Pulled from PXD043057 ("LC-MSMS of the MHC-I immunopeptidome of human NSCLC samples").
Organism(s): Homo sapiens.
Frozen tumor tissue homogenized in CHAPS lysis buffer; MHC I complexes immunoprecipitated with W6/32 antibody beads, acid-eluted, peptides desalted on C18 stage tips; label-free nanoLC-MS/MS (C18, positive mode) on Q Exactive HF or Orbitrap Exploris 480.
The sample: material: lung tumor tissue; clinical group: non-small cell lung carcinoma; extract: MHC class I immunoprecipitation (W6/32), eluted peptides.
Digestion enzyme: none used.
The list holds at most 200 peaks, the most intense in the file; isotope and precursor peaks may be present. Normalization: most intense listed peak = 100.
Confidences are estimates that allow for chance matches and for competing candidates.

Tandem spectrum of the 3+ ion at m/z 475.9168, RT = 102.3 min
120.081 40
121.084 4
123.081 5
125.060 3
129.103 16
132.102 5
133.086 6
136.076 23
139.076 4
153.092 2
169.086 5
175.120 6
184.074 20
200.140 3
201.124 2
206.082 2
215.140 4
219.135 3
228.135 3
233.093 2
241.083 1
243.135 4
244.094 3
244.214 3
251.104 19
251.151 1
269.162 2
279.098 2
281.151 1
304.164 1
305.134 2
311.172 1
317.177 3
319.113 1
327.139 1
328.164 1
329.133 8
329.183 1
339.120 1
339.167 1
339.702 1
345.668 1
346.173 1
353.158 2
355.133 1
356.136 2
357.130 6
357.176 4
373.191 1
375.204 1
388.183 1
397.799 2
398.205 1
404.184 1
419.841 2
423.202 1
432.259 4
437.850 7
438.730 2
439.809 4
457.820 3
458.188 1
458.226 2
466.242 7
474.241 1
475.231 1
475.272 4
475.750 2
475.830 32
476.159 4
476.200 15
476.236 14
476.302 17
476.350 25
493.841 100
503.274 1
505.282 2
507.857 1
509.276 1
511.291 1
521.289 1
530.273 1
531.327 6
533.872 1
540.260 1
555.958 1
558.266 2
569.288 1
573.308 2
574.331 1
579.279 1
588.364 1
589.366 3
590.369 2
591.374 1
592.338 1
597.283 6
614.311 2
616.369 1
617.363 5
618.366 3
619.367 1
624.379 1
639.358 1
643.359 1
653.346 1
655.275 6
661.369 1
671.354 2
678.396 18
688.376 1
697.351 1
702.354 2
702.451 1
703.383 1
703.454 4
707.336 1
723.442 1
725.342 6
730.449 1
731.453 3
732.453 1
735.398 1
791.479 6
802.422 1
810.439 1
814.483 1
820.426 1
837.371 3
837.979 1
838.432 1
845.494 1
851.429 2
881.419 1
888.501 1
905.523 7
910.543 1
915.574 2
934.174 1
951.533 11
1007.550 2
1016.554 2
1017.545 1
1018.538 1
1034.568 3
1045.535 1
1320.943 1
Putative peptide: DYLENIFVKER
Certainty: firm
Competing matches: none in contention
Calculated monoisotopic mass: 1424.7300 Da
Precursor mass error: -1.0 ppm
Share of listed intensity explained: 24%
Backbone bonds with an ion: 9 of 10
Taxon: Homo sapiens
Measured neutral mass: 1424.729 Da
Stretches of unproven order: D1-Y2
Peak annotations: 120.08: imm(F); 121.08: imm(F) M+1; 136.08: imm(Y); 175.12: y1; 251.10: a2; 279.10: b2; 304.16: y2; 339.17: int LEN-18; 339.70: y5^2+; 357.18: int LEN; 375.20: int NIF; 432.26: y3; 509.28: y8-17^2+; 531.33: y4; 574.33: y9^2+; 661.37: y5-17; 678.40: y5; 791.48: y6; 888.50: y7-17; 905.52: y7; 1016.55: y8-18; 1034.57: y8